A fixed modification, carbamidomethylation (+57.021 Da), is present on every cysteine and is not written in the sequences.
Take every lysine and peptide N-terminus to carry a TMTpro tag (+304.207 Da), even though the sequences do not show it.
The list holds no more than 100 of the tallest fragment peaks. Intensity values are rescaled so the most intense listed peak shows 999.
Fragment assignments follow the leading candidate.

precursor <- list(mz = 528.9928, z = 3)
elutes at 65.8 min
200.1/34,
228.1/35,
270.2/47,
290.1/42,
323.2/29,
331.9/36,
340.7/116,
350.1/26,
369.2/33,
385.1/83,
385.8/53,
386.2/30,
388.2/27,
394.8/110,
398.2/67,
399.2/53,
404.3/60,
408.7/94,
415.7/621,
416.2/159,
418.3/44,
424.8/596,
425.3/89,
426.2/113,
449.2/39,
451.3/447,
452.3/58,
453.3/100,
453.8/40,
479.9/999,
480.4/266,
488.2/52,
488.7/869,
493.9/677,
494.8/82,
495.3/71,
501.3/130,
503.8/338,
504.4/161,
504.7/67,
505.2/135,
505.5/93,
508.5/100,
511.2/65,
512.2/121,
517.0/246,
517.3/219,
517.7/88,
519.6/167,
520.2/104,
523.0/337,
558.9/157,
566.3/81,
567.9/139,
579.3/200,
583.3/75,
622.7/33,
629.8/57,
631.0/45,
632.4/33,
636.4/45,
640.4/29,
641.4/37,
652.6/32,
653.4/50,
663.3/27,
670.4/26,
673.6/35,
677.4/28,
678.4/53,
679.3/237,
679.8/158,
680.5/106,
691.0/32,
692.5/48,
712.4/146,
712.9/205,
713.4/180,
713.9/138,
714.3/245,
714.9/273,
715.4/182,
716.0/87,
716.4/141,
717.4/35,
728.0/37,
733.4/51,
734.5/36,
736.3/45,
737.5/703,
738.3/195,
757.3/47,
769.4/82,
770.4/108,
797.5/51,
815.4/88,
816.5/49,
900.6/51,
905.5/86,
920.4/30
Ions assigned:
451.3: y1 +K
579.3: y2 +Q
424.8: y5^2+ +PAT
418.3: b1 +I
636.4: b3 +AF
737.5: b4 +T
905.5: b6 +PA
453.3: b6^2+
503.8: b7^2+ +T
567.9: b8^2+ +Q
523.0: p-H2O^3+
452.3: y1 M+1
738.3: b4 M+1
Plausible peptides: {"IAFTPATQK": "very high, 98%"}
Theoretical neutral mass: 1583.9532 Da | Precursor mass error: +2.1 ppm | Matched intensity: 24% | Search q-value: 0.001 | Protein: DUF3068 domain-containing protein (KY5_2489, A0A291Q7P8) | Residues the ladder does not order: A2-F3, P5-A6

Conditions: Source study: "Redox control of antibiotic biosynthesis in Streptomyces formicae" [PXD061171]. The sample was obtained from Streptomyces formicae. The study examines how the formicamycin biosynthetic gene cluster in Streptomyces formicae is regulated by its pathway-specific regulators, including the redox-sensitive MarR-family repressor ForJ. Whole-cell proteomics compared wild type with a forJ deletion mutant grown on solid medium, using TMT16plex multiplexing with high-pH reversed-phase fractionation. Conditions of this sample: material: whole-cell biomass; medium: SFM agar; time: 5 days growth. The sample was digested using trypsin. Note that the data were acquired on Orbitrap Eclipse with CID fragmentation. Expect fragment mass errors of up to 0.5 m/z.